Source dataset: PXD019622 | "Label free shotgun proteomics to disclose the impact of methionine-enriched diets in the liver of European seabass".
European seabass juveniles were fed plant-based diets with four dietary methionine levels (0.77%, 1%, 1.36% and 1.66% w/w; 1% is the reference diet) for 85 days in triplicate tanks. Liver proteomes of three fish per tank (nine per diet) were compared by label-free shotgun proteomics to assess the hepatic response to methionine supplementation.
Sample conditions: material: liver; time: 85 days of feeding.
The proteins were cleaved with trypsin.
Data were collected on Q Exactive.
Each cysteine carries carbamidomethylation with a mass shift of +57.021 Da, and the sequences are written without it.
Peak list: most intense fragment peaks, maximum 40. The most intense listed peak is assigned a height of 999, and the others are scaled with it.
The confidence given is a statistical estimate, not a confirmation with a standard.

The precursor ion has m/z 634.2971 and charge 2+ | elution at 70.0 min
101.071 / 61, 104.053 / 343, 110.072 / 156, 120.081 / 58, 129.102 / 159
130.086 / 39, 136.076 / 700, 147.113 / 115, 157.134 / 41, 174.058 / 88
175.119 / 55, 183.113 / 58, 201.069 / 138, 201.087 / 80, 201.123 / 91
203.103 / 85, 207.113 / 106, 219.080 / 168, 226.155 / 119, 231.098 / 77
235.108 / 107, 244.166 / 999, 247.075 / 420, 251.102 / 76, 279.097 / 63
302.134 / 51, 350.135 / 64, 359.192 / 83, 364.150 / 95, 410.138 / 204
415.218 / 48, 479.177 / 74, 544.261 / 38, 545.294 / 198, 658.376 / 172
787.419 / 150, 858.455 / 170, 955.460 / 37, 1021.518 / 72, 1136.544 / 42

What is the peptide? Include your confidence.
MDYAEISVDPK [confident]

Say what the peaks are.
  147.113 y1 +K
  244.166 y2 +P
  359.192 y3 +D
  545.294 y5 +SV
  658.376 y6 +I
  787.419 y7 +E
  858.455 y8 +A
  1021.518 y9 +Y
  1136.544 y10 +D
  247.075 b2 +MD
  410.138 b3 +Y
  129.102 y1-H2O
  130.086 y1-NH3
  226.155 y2-H2O
  219.080 a2
  183.113 int. IS-H2O
  201.087 int. AE
  201.123 int. IS
  207.113 int. YA-CO
  235.108 int. YA
  251.102 int. DY-CO
  279.097 int. DY
  302.134 int. SVD
  350.135 int. DYA
  364.150 int. YAE
  415.218 int. ISVD
  479.177 int. DYAE
  104.053 imm M
  136.076 imm Y

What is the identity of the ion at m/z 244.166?
m/z 244.166 is labelled y2, which refers to the last 2 residues (PK), charge 1+.

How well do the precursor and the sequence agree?
Error in ppm: -0.4 (calculated m/z 634.2974).

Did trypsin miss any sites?
Missed sites: 0.